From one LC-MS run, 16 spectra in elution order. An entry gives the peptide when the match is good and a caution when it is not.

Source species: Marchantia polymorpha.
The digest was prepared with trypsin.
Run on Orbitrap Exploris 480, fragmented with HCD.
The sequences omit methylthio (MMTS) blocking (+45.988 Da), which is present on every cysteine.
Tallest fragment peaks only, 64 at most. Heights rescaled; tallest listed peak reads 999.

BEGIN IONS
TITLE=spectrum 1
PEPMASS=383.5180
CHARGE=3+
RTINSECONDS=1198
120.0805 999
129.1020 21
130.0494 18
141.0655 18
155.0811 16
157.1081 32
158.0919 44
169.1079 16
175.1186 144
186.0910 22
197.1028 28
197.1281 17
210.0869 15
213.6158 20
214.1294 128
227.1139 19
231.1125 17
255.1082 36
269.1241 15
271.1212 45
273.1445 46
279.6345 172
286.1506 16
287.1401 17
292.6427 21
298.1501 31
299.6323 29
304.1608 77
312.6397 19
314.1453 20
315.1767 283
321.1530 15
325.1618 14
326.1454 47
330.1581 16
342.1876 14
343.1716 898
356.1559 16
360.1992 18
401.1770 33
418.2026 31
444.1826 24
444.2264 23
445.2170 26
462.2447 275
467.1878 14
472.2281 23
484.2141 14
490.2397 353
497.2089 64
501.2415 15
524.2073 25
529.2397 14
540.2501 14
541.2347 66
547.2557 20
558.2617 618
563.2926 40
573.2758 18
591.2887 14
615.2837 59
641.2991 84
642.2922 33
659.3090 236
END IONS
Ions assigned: 175.12 = y1, 304.16 = y2, 418.20 = y3, 501.24 = y4, 558.26 = y5, 279.63 = y5++, 659.31 = y6, 330.16 = y6++, 214.13 = b2, 343.17 = b3, 490.24 = b4, 591.29 = b5, 157.11 = y1-H2O, 158.09 = y1-NH3, 286.15 = y2-H2O, 401.18 = y3-NH3, 484.21 = y4-NH3, 540.25 = y5-H2O, 541.23 = y5-NH3, 271.12 = y5-NH3++, 641.30 = y6-H2O, 321.15 = y6-H2O++, 197.10 = b2-NH3, 325.16 = b3-H2O, 326.15 = b3-NH3, 472.23 = b4-H2O, 573.28 = b5-H2O, 315.18 = a3, 462.24 = a4, 563.29 = a5, 141.07 = int. GT[Dehydrated], 255.11 = int. GT[Dehydrated]N, 356.16 = int. TGT[Dehydrated]N, 120.08 = Imm-F
Best hit: RGEFTGT[Dehydrated]NER
How sure: high, 90%
Mods: dehydration on T7 | Mass error: -4.2 ppm | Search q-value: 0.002 | Precursor neutral mass: 1147.532 Da

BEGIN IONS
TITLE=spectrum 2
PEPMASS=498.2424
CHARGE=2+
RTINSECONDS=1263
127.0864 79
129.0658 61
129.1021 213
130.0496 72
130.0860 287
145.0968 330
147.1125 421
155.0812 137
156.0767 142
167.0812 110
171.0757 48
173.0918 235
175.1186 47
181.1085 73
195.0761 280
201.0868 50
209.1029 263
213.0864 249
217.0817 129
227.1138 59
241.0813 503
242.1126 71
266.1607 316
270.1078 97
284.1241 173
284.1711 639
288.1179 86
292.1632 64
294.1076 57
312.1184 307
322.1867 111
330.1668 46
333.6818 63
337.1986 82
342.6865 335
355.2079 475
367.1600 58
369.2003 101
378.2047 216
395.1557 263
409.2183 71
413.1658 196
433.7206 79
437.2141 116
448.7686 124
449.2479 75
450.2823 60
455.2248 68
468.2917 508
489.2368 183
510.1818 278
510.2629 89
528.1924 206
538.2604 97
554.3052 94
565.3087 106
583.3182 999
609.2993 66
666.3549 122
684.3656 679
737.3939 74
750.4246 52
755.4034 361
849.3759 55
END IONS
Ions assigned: 147.11 = y1, 284.17 = y2, 355.21 = y3, 468.29 = y4, 583.32 = y5, 292.16 = y5++, 684.37 = y6, 342.69 = y6++, 755.40 = y7, 378.20 = y7++, 433.72 = y8++, 241.08 = b2, 312.12 = b3, 413.17 = b4, 528.19 = b5, 849.38 = b8, 129.10 = y1-H2O, 130.09 = y1-NH3, 266.16 = y2-H2O, 337.20 = y3-H2O, 450.28 = y4-H2O, 565.31 = y5-H2O, 666.35 = y6-H2O, 333.68 = y6-H2O++, 737.39 = y7-H2O, 369.20 = y7-H2O++, 294.11 = b3-H2O, 395.16 = b4-H2O, 510.18 = b5-H2O, 213.09 = a2, 284.12 = a3, 489.24 = precursor-H2O++, 145.10 = int. AT-CO, 155.08 = int. AT-H2O, 173.09 = int. AT, 181.11 = int. AH-CO, 209.10 = int. AH, 217.08 = int. TD, 270.11 = int. ATD-H2O, 288.12 = int. ATD, 322.19 = int. LAH, 330.17 = int. TDL, 437.21 = int. DLAH
Best hit: EE[Dehydrated]ATDLAHK
How sure: moderate, 80%
Also possible: E[Dehydrated]EATDLAHK, very low, 10%
Precursor neutral mass: 994.470 Da

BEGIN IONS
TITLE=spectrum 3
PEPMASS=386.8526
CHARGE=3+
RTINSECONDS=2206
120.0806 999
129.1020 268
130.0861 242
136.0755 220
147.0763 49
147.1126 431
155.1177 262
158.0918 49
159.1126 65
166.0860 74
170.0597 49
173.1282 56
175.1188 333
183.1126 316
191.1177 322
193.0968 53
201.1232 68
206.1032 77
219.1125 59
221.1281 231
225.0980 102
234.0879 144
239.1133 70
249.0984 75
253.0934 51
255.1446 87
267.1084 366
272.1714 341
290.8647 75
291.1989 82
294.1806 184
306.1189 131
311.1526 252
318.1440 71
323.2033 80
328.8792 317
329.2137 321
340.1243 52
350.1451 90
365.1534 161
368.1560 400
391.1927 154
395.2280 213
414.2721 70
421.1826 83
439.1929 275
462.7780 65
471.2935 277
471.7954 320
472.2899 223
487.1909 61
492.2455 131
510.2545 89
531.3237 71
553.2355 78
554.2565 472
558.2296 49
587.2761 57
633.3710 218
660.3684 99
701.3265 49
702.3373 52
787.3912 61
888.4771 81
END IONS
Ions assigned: 147.11 = y1, 294.18 = y2, 395.23 = y3, 510.25 = y4, 267.11 = b2, 368.16 = b3, 439.19 = b4, 129.10 = y1-H2O, 130.09 = y1-NH3, 492.25 = y4-H2O, 249.10 = b2-H2O, 350.15 = b3-H2O, 421.18 = b4-H2O, 239.11 = a2, 120.08 = Imm-F
Best hit: HETAN[Ammonia-loss]IDTFK
How sure: low, 50%
Also possible: something unlisted, low, 50%
Precursor neutral mass: 1157.536 Da

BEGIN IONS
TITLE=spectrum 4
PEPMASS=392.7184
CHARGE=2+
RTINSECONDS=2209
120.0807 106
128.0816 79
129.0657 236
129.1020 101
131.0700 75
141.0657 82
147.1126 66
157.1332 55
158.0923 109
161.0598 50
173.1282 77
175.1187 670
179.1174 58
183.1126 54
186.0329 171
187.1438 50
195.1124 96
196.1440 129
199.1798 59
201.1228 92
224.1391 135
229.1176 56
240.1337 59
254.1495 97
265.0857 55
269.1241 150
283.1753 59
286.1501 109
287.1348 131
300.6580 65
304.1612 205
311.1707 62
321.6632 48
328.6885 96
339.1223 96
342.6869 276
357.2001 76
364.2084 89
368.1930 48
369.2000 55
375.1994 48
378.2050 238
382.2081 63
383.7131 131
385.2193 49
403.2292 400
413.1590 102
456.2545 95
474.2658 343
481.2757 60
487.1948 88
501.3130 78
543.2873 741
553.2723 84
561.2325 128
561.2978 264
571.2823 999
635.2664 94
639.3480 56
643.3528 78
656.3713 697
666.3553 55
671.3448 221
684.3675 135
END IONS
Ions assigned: 175.12 = y1, 304.16 = y2, 403.23 = y3, 474.27 = y4, 543.29 = y5, 656.37 = y6, 328.69 = y6++, 364.21 = y7++, 129.07 = b2, 311.17 = b4, 382.21 = b5, 481.28 = b6, 158.09 = y1-NH3, 286.15 = y2-H2O, 287.13 = y2-NH3, 385.22 = y3-H2O, 456.25 = y4-H2O, 639.35 = y6-NH3, 224.14 = b3-H2O, 283.18 = a4, 383.71 = precursor-H2O++, 141.07 = int. S[Dehydrated]A, 183.11 = int. LS[Dehydrated], 201.12 = int. VE-CO, 229.12 = int. VE, 240.13 = int. S[Dehydrated]AV, 254.15 = int. ALS[Dehydrated]
Best hit: GALS[Dehydrated]AVER
How sure: high, 85%
Also possible: something unlisted, very low, 15%
Mods: dehydration on S4 | Mass error: -2.1 ppm | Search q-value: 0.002 | Precursor neutral mass: 783.422 Da

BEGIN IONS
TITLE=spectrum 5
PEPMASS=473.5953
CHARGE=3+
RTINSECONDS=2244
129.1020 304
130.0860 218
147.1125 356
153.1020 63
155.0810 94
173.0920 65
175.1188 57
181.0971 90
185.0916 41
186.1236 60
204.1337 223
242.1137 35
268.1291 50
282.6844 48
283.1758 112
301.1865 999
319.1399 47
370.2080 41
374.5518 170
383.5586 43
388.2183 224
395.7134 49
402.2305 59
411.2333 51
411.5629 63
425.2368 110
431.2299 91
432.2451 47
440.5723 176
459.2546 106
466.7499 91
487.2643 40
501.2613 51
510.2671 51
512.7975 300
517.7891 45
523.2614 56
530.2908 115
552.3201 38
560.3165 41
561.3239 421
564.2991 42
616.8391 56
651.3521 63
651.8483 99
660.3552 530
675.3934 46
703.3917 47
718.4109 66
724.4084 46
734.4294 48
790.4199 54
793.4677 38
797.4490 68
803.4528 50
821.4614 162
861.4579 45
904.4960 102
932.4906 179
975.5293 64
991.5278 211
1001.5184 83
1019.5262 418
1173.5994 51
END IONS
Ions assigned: 147.11 = y1, 204.13 = y2, 301.19 = y3, 388.22 = y4, 459.25 = y5, 530.29 = y6, 797.45 = y9, 512.80 = y11++, 561.32 = y12++, 374.55 = y12+++, 402.23 = y13+++, 660.36 = y14++, 440.57 = y14+++, 129.10 = y1-H2O, 130.09 = y1-NH3, 186.12 = y2-H2O, 283.18 = y3-H2O, 370.21 = y4-H2O, 552.32 = y12-H2O++, 651.35 = y14-H2O++, 651.85 = y14-NH3++, 153.10 = int. T[Dehydrated]P-CO, 155.08 = int. PG, 181.10 = int. T[Dehydrated]P, 185.09 = int. SP, 242.11 = int. SPG
Best hit: VDT[Dehydrated]PARPGLAASPGK
How sure: low, 60%
Also possible: VD[Dehydrated]TPARPGLAASPGK, very low, 30%
Precursor neutral mass: 1417.764 Da

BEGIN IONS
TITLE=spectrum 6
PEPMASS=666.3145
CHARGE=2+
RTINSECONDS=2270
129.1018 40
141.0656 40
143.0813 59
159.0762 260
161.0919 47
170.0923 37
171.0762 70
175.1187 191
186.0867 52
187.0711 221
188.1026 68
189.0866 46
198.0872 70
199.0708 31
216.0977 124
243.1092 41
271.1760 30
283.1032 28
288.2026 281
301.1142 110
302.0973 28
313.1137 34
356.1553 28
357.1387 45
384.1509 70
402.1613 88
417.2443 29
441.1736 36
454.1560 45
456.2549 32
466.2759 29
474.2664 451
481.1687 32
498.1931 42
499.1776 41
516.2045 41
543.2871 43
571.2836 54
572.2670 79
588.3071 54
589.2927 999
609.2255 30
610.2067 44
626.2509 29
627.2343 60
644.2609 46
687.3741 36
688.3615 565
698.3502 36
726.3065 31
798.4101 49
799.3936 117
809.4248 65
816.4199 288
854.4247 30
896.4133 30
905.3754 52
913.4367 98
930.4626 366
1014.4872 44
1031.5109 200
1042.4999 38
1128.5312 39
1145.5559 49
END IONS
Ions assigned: 175.12 = y1, 288.20 = y2, 417.24 = y3, 474.27 = y4, 589.29 = y5, 688.36 = y6, 816.42 = y7, 930.46 = y8, 1031.51 = y9, 1145.56 = y10, 187.07 = b2, 301.11 = b3, 402.16 = b4, 516.20 = b5, 644.26 = b6, 271.18 = y2-NH3, 456.25 = y4-H2O, 571.28 = y5-H2O, 572.27 = y5-NH3, 798.41 = y7-H2O, 799.39 = y7-NH3, 913.44 = y8-NH3, 1014.49 = y9-NH3, 1128.53 = y10-NH3, 283.10 = b3-H2O, 384.15 = b4-H2O, 498.19 = b5-H2O, 499.18 = b5-NH3, 626.25 = b6-H2O, 627.23 = b6-NH3, 726.31 = b7-NH3, 159.08 = a2, 186.09 = int. AN, 188.10 = int. NT-CO, 198.09 = int. NT-H2O, 216.10 = int. NT, 243.11 = int. NQ, 302.10 = int. N[Deamidated]GE
Best hit: DANTNQVN[Deamidated]GEIR
How sure: very high, 99%
Mods: deamidation on N8 | Mass error: +2.3 ppm | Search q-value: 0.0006 | Precursor neutral mass: 1330.614 Da

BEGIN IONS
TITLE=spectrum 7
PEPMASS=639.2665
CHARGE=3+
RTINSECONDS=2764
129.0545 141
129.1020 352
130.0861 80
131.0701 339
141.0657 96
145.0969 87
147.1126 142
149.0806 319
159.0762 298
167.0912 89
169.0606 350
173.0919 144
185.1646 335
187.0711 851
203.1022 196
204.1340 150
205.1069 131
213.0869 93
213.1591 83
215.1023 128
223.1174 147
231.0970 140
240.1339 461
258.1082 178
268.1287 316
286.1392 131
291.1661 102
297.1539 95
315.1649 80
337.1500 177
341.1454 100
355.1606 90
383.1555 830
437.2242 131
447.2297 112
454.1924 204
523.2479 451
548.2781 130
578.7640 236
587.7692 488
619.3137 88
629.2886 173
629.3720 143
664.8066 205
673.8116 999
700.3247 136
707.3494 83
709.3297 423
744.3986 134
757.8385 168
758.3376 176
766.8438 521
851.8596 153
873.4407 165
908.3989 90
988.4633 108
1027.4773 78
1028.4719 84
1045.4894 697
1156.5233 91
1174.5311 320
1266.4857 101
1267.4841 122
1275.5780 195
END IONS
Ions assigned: 147.11 = y1, 204.13 = y2, 291.17 = y3, 187.07 = b2, 286.14 = b3, 129.10 = y1-H2O, 130.09 = y1-NH3, 629.37 = y6-H3PO4, 744.40 = y7-H3PO4, 873.44 = y8-H3PO4, 437.22 = y8-H3PO4++, 988.46 = y9-H3PO4, 1045.49 = y10-H3PO4, 523.25 = y10-H3PO4++, 1174.53 = y11-H3PO4, 587.77 = y11-H3PO4++, 1275.58 = y12-H3PO4, 673.81 = y13-H3PO4++, 766.84 = y15-H3PO4++, 169.06 = b2-H2O, 268.13 = b3-H2O, 383.16 = b4-H2O, 454.19 = b5-H2O, 159.08 = a2, 145.10 = int. AT-CO, 173.09 = int. AT, 203.10 = int. TE-CO, 213.09 = int. TE-H2O, 215.10 = int. VD, 231.10 = int. TE, 258.11 = int. DAA
Best hit: EGVDAATEGDEDRLS[Phospho]SGK
How sure: high, 90%
Also possible: EGVDAATEGDEDRLSS[Phospho]GK, very low, 5%
Mods: phosphorylation on S15 | Mass error: -3.5 ppm | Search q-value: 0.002 | Precursor neutral mass: 1914.778 Da

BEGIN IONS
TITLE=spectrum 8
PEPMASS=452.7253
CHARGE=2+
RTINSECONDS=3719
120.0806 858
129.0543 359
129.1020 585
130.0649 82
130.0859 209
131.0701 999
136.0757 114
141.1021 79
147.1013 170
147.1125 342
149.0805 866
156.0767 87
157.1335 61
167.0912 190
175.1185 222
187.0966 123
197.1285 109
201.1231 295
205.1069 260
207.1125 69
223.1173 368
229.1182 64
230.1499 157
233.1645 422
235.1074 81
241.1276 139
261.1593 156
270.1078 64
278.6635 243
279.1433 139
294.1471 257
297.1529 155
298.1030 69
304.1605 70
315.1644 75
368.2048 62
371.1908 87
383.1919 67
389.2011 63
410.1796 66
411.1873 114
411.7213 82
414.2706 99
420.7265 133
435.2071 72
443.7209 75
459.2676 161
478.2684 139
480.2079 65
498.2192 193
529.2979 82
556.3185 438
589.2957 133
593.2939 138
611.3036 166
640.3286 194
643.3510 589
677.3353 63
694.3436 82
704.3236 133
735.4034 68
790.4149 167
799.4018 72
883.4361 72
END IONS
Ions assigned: 147.11 = y1, 294.15 = y2, 478.27 = y4, 593.29 = y5, 297.15 = y5++, 229.12 = b2, 498.22 = b5, 611.30 = b6, 129.10 = y1-H2O, 130.09 = y1-NH3, 230.15 = y2-CH4SO, 414.27 = y4-CH4SO, 529.30 = y5-CH4SO, 480.21 = b5-H2O, 694.34 = b7-CH4SO, 201.12 = a2, 420.73 = precursor-CH4SO++, 443.72 = precursor-H2O++
Best hit: DLT[Dehydrated]DALM[Oxidation]K
How sure: low, 55%
Also possible: D[Dehydrated]LTDALM[Oxidation]K, very low, 30%
Precursor neutral mass: 903.436 Da

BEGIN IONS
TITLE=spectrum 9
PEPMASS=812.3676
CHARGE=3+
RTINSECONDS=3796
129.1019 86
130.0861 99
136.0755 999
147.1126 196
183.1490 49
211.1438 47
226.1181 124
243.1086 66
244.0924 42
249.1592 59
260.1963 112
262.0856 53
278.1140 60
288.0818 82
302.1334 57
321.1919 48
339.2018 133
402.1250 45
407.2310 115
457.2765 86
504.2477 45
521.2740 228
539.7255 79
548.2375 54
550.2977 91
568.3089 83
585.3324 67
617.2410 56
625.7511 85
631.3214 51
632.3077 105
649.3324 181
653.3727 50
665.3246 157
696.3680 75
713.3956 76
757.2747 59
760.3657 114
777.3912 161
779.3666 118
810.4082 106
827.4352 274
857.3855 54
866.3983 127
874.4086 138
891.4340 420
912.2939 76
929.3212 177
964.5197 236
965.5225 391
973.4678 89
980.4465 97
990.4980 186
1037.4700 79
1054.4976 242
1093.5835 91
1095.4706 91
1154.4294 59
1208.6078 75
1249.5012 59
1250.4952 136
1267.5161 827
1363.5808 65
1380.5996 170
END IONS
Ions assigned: 147.11 = y1, 260.20 = y2, 407.23 = y3, 521.27 = y4, 649.33 = y5, 777.39 = y6, 891.43 = y7, 1054.50 = y8, 211.14 = b2, 339.20 = b3, 550.30 = b5, 665.32 = b6, 779.37 = b7, 866.40 = b8, 980.45 = b9, 1095.47 = b10, 1267.52 = b12, 1380.60 = b13, 129.10 = y1-H2O, 130.09 = y1-NH3, 457.28 = y4-CH4SO, 504.25 = y4-NH3, 585.33 = y5-CH4SO, 632.31 = y5-NH3, 713.40 = y6-CH4SO, 760.37 = y6-NH3, 827.44 = y7-CH4SO, 874.41 = y7-NH3, 990.50 = y8-CH4SO, 1037.47 = y8-NH3, 321.19 = b3-H2O, 1249.50 = b12-H2O, 1250.50 = b12-NH3, 1363.58 = b13-NH3, 183.15 = a2, 226.12 = int. PQ, 243.11 = int. NQ, 262.09 = int. NM[Oxidation], 278.11 = int. YN, 288.08 = int. DGD, 402.13 = int. NDGD, 136.08 = Imm-Y
Best hit: IPQPNDNSNDGDLYNQQNM[Oxidation]LK picked at isotope +1
How sure: very high, 99%
Mods: oxidation on M19 | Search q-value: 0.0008 | Precursor neutral mass: 2434.081 Da (M+1 peak)

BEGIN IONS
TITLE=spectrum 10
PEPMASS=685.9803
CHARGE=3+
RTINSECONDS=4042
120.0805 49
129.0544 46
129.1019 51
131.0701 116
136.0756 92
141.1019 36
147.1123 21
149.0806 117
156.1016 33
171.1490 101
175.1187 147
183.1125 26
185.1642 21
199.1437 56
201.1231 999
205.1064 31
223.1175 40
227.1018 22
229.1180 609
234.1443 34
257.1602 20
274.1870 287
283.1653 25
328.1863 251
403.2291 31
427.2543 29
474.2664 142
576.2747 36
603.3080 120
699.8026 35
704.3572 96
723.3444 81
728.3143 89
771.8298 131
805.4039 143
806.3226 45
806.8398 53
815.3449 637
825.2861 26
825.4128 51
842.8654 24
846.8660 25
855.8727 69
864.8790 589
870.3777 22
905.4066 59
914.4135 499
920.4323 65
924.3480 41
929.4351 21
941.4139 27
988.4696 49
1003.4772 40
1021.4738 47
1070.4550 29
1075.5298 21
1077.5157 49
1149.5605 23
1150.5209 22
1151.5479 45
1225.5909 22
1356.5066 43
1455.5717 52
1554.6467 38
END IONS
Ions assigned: 175.12 = y1, 274.19 = y2, 403.23 = y3, 474.27 = y4, 603.31 = y5, 704.36 = y6, 805.40 = y7, 920.43 = y8, 1021.47 = y9, 1150.52 = y10, 699.80 = y12++, 728.31 = y13++, 771.83 = y14++, 815.34 = y15++, 864.88 = y16++, 914.41 = y17++, 229.12 = b2, 328.19 = b3, 427.25 = b4, 257.16 = y2-NH3, 1003.48 = y9-H2O, 855.87 = y16-H2O++, 905.41 = y17-H2O++, 201.12 = a2, 171.15 = int. VV-CO, 199.14 = int. VV
Best hit: DIVVSSGPEETDTTEAEVR plus a sodium ion in place of a proton (+21.982 Da), site not determined
How sure: high, 90%
Precursor neutral mass: 2054.919 Da

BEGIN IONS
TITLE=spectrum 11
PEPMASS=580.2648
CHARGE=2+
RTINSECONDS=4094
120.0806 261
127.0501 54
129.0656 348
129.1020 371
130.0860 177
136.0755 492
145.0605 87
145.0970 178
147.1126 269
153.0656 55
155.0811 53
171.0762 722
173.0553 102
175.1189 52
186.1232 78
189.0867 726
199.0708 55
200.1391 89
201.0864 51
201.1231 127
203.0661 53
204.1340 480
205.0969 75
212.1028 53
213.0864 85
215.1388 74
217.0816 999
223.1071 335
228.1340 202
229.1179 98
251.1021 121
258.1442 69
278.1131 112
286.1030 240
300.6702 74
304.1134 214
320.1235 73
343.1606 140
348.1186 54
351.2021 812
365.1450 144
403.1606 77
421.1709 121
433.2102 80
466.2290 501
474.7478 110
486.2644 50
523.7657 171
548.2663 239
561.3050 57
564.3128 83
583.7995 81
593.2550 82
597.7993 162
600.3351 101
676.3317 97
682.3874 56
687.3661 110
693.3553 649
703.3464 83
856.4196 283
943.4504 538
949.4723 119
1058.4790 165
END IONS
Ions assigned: 147.11 = y1, 204.13 = y2, 351.20 = y3, 466.23 = y4, 693.36 = y6, 856.42 = y7, 943.45 = y8, 1058.48 = y9, 217.08 = b2, 304.11 = b3, 129.10 = y1-H2O, 130.09 = y1-NH3, 186.12 = y2-H2O, 561.31 = y5-H2O, 676.33 = y6-NH3, 199.07 = b2-H2O, 286.10 = b3-H2O, 189.09 = a2, 200.14 = int. NL-CO, 201.12 = int. LD-CO, 203.07 = int. DS, 205.10 = int. FG, 223.11 = int. SY-CO, 228.13 = int. NL, 229.12 = int. LD, 251.10 = int. SY, 278.11 = int. YN, 320.12 = int. DFG, 343.16 = int. NLD, 365.15 = int. SYN, 433.21 = int. LDFG, 120.08 = Imm-F, 136.08 = Imm-Y
Best hit: TDSYNLDFGK
How sure: very high, 99%
Mods: none | Mass error: -3.7 ppm | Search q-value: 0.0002 | Precursor neutral mass: 1158.515 Da

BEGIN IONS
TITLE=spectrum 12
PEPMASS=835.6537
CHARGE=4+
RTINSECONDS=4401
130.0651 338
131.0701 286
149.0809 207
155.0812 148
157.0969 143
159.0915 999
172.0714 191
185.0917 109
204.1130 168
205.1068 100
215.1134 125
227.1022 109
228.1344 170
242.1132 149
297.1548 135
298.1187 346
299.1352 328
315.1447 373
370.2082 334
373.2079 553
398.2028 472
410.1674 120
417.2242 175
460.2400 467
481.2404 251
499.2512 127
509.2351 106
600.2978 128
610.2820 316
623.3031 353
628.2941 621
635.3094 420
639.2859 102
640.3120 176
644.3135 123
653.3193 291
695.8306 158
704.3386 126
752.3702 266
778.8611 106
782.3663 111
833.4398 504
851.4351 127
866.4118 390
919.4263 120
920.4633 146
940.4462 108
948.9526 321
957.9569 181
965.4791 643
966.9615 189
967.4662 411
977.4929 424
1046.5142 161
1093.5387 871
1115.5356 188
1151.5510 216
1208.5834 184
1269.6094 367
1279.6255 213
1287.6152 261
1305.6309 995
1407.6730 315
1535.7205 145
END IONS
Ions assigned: none
Best hit: unidentified
Precursor neutral mass: 3338.586 Da

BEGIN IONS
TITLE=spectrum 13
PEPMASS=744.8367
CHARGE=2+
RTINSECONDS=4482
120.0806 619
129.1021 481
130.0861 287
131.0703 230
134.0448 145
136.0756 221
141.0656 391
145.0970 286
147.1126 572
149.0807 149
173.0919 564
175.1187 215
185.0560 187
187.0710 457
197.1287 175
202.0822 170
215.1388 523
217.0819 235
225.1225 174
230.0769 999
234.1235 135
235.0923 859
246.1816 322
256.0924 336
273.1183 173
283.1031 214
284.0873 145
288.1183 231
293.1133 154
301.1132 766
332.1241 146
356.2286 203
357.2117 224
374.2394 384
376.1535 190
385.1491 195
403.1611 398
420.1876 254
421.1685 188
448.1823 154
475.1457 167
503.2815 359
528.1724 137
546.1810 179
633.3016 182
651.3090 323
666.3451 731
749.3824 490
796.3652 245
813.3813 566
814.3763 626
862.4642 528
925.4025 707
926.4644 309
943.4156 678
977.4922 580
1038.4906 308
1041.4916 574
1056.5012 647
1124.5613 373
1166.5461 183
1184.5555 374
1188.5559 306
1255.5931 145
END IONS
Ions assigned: 147.11 = y1, 246.18 = y2, 374.24 = y3, 503.28 = y4, 666.35 = y5, 813.38 = y6, 926.46 = y7, 1041.49 = y8, 1188.56 = y9, 187.07 = b2, 301.11 = b3, 448.18 = b4, 129.10 = y1-H2O, 130.09 = y1-NH3, 356.23 = y3-H2O, 357.21 = y3-NH3, 749.38 = y6-CH4SO, 862.46 = y7-CH4SO, 977.49 = y8-CH4SO, 1124.56 = y9-CH4SO, 283.10 = b3-H2O, 284.09 = b3-NH3, 546.18 = b5-NH3, 273.12 = a3, 420.19 = a4, 376.15 = int. DLM[Oxidation], 403.16 = int. YEQ-H2O, 421.17 = int. YEQ, 120.08 = Imm-F, 136.08 = Imm-Y
Best hit: AN[Deamidated]NFDLM[Oxidation]YEQVK
How sure: very high, 98%
Mods: deamidation on N2 and oxidation on M7 | Mass error: -0.9 ppm | Precursor neutral mass: 1487.659 Da

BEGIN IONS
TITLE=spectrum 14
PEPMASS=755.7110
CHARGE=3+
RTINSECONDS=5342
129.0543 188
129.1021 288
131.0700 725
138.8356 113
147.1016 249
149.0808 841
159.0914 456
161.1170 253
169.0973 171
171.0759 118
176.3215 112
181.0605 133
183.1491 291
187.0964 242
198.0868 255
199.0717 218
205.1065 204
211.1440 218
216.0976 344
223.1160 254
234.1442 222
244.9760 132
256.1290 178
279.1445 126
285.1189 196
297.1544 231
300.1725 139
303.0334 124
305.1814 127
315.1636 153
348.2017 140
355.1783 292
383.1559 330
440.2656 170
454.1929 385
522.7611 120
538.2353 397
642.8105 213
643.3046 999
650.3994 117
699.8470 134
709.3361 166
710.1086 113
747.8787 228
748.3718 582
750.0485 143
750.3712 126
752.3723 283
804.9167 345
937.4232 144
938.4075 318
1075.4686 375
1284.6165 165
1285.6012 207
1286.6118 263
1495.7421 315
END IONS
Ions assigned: 234.14 = y2, 305.18 = y3, 709.34 = y7, 938.41 = y10, 1075.47 = y11, 538.24 = y11++, 1285.60 = y13, 643.30 = y13++, 699.85 = y14++, 1495.74 = y15, 748.37 = y15++, 804.92 = y16++, 216.10 = b2, 129.10 = y1-H2O, 198.09 = b2-H2O, 199.07 = b2-NH3, 285.12 = b3-H2O, 383.16 = b4-NH3, 454.19 = b5-NH3, 752.37 = b7-H2O, 169.10 = int. PA, 183.15 = int. LP-CO, 211.14 = int. LP, 256.13 = int. SPA, 300.17 = int. WL, 348.20 = int. PLH, 355.18 = int. PAW, 159.09 = Imm-W, 1286.61 = y13 isotope
Best hit: QSSPAWLPLPLHGGN[Deamidated]SESTASK
How sure: high, 85%
Also possible: something unlisted, very low, 15%
Mods: deamidation on N15 | Mass error: +1.7 ppm | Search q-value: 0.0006 | Precursor neutral mass: 2264.111 Da

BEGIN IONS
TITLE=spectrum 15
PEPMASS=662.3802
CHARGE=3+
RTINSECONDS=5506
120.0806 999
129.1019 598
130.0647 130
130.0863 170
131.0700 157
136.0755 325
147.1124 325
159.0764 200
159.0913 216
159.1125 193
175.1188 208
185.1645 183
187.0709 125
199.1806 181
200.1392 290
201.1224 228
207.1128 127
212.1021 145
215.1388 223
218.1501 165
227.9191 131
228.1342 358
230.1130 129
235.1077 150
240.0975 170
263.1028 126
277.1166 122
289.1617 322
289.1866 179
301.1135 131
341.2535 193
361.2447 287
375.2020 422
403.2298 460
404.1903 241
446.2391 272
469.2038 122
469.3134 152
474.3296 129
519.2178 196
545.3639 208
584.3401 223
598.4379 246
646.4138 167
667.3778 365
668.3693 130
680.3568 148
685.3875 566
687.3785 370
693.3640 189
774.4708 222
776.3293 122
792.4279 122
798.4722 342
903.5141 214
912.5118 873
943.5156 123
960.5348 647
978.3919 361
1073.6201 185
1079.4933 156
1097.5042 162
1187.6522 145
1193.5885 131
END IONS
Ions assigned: 147.11 = y1, 361.24 = y3, 474.33 = y4, 545.36 = y5, 646.41 = y6, 774.47 = y7, 903.51 = y8, 960.53 = y9, 1073.62 = y10, 1187.65 = y11, 341.25 = b3, 469.31 = b4, 584.34 = b5, 685.39 = b6, 798.47 = b7, 912.51 = b8, 129.10 = y1-H2O, 130.09 = y1-NH3, 943.52 = y9-NH3, 667.38 = b6-H2O
Best hit: K[Methyl]VVQDTINIGEQTALTLK
How sure: low, 60%
Also possible: something unlisted, low, 40%
Precursor neutral mass: 1984.119 Da

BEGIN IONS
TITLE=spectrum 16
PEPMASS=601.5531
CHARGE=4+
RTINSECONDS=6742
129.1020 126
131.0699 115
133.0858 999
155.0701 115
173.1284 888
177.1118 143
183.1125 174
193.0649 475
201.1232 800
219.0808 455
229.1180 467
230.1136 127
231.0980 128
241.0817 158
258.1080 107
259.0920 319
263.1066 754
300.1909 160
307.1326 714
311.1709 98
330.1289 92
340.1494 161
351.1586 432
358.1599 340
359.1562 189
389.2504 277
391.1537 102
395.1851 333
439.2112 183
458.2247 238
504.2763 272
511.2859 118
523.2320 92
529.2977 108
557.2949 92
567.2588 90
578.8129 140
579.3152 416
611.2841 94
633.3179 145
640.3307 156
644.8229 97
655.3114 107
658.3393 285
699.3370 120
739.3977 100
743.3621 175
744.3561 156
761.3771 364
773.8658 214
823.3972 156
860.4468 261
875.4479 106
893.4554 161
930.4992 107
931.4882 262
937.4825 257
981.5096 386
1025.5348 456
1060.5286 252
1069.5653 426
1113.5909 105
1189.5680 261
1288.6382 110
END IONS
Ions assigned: 389.25 = y4, 504.28 = y5, 633.32 = y6, 761.38 = y7, 860.45 = y8, 931.49 = y9, 1060.53 = y10, 1189.57 = y11, 1288.64 = y12, 644.82 = y12++, 773.87 = y14++, 823.40 = y15++, 201.12 = b2, 300.19 = b3, 529.30 = b5, 658.34 = b6, 129.10 = y1-H2O, 743.36 = y7-H2O, 744.36 = y7-NH3, 183.11 = b2-H2O, 511.29 = b5-H2O, 640.33 = b6-H2O, 739.40 = b7-H2O, 173.13 = a2, 330.13 = int. EEA, 340.15 = int. VEE-H2O, 358.16 = int. VEE, 359.16 = int. TQE, 458.22 = int. VTQE
Best hit: TVVTQEVVEEVEEAVQEN[Deamidated]GGKK picked at isotope +1
How sure: high, 90%
Mods: deamidation on N18 | Precursor neutral mass: 2402.183 Da (M+1 peak)